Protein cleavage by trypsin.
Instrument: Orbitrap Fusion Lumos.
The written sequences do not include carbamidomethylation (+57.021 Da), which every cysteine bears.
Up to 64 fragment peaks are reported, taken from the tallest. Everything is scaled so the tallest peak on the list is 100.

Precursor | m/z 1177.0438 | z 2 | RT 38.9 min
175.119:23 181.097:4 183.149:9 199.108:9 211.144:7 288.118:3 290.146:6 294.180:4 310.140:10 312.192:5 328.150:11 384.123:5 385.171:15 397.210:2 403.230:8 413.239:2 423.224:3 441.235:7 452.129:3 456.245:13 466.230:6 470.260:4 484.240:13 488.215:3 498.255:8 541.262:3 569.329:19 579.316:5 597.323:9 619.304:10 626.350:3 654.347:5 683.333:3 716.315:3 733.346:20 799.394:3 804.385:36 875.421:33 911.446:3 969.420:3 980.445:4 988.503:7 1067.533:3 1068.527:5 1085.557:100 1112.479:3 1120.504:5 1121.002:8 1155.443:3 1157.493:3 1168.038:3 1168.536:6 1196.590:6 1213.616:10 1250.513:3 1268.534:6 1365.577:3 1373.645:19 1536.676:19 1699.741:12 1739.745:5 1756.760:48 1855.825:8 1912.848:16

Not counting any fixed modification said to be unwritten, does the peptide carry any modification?
Yes, the peptide has dioxidation on M9.

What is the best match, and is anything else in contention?
LPTEGVGYM(diox)CQPLAANSEIDR (fairly high, 90%)

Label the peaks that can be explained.
175.119 [y1] | 181.097 [internal PT-H2O] | 183.149 [a2] | 199.108 [internal PT] | 211.144 [b2] | 288.118 [internal TEG] | 290.146 [y2] | 294.180 [b3-H2O] | 310.140 [internal PTE-H2O] | 312.192 [b3] | 328.150 [internal PTE] | 384.123 [internal GYM(diox)] | 385.171 [internal PTEG] | 403.230 [y3] | 413.239 [a4] | 423.224 [b4-H2O] | 441.235 [b4] | 452.129 [internal M(diox)CQ] | 470.260 [a5] | 484.240 [internal PTEGV] | 498.255 [b5] | 541.262 [internal PTEGVG] | 569.329 [a6] | 579.316 [b6-H2O] | 597.323 [b6] | 619.304 [y5] | 626.350 [a7] | 654.347 [b7] | 716.315 [y6-NH3] | 733.346 [y6] | 799.394 [b8-H2O] | 804.385 [y7] | 875.421 [y8] | 980.445 [b9] | 988.503 [y9] | 1068.527 [y10-NH3] | 1085.557 [y10] | 1120.504 [y20(2+)] | 1121.002 [y20(2+) iso1] | 1168.038 [p-H2O(2+)] | 1168.536 [p-NH3(2+)] | 1196.590 [y11-NH3] | 1213.616 [y11] | 1250.513 [b11-H2O] | 1268.534 [b11] | 1365.577 [b12] | 1373.645 [y12] | 1536.676 [y13] | 1699.741 [y14] | 1739.745 [y15-NH3] | 1756.760 [y15] | 1855.825 [y16] | 1912.848 [y17]